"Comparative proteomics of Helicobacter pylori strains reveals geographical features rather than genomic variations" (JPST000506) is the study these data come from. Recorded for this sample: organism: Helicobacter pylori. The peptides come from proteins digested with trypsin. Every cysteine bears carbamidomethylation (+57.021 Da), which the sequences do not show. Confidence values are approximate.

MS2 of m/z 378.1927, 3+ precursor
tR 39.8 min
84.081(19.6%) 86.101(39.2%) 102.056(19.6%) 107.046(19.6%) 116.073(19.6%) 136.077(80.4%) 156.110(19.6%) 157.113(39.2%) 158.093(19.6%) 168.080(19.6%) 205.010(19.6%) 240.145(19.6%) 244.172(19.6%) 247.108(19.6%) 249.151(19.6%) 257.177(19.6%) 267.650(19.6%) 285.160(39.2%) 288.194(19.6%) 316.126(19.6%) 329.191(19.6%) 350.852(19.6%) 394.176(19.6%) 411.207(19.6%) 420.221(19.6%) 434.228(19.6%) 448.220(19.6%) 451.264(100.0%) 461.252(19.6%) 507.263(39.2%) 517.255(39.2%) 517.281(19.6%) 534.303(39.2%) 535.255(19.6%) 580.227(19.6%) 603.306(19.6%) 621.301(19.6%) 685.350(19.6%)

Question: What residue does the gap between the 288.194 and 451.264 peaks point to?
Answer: Gap: 163.070 | Match: tyrosine (Y) | Residue mass: 163.063

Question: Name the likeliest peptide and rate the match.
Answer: {"RQYSM[Oxidation]YLR": "confident"}

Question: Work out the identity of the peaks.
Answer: 136.077 immonium Y; 158.093 y1-NH3; 257.177 a2; 285.160 b2; 288.194 y2; 420.221 a3; 434.228 y3-NH3; 448.220 b3; 451.264 y3; 507.263 a4; 517.255 b4-H2O; 535.255 b4; 685.350 y5

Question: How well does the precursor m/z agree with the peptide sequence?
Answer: Error in ppm: +6.0 (calculated m/z 378.1904).

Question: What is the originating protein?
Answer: Outer membrane protein (B0X41_01985, A0AB36KDL6, Helicobacter pylori), residues 376 to 383; number of other genes with the same peptide: 41.